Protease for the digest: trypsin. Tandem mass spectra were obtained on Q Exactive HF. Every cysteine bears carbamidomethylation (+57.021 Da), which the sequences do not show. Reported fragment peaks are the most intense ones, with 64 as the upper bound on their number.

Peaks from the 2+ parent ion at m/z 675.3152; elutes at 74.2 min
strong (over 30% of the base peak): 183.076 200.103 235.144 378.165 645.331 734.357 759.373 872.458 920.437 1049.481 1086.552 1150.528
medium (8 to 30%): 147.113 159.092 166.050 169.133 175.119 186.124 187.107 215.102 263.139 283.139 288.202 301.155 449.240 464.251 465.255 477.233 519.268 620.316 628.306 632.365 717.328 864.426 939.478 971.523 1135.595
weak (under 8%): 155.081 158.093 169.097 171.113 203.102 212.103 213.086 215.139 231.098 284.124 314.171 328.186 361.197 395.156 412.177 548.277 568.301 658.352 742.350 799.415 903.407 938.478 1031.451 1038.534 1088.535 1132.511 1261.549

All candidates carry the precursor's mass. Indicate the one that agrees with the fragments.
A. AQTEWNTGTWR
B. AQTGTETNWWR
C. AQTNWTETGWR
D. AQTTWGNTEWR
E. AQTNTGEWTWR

Pick A, AQTEWNTGTWR.

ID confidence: confident
Ions assigned: y1-NH3 at 158.09; W immonium at 159.09; y1 at 175.12; b2-NH3 at 183.08; b2 at 200.10; internal-TE-CO at 203.10; internal-TE-H2O at 213.09; internal-TE at 231.10; b3-H2O at 283.14; b3-NH3 at 284.12; y2 at 361.20; y4 at 519.27; y5 at 620.32; y6-NH3 at 717.33; y6 at 734.36; y7-NH3 at 903.41; y7 at 920.44; y8 at 1049.48; y9-H2O at 1132.51; y9 at 1150.53; y10-NH3 at 1261.55